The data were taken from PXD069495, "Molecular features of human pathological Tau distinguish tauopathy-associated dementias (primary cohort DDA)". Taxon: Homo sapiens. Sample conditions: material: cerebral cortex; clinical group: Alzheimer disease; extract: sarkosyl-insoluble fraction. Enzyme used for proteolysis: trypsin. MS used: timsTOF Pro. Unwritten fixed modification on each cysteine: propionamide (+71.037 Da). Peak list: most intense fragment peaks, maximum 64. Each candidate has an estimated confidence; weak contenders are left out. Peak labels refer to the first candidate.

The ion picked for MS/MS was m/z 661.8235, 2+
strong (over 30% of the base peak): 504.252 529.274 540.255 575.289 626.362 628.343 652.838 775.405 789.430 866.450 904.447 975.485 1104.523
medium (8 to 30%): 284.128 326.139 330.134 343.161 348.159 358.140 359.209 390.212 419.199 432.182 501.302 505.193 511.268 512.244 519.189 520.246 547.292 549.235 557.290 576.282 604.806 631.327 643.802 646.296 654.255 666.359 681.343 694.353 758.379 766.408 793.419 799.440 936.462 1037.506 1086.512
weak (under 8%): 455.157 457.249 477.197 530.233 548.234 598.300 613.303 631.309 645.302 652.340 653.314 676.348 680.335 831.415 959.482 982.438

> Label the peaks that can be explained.
390.212 y3
504.252 y4
575.289 y5
775.405 y7
904.447 y8
975.485 y9
1104.523 y10
348.159 b3
548.234 b5
758.379 y7-NH3
1086.512 y10-H2O
653.314 precursor-NH3++
477.197 int. FEAE

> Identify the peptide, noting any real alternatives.
* AFEAELSANQSR (0.99)

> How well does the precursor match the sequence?
The deviation from the calculated m/z of 661.8204 is +4.7 ppm.

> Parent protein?
Spectrin alpha chain, non-erythrocytic 1 (SPTAN1, Q13813), residues 616 to 627.

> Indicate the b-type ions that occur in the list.
b3 and b5.

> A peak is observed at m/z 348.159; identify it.
m/z 348.159 is labelled b3, which refers to the first 3 residues (AFE), charge 1+.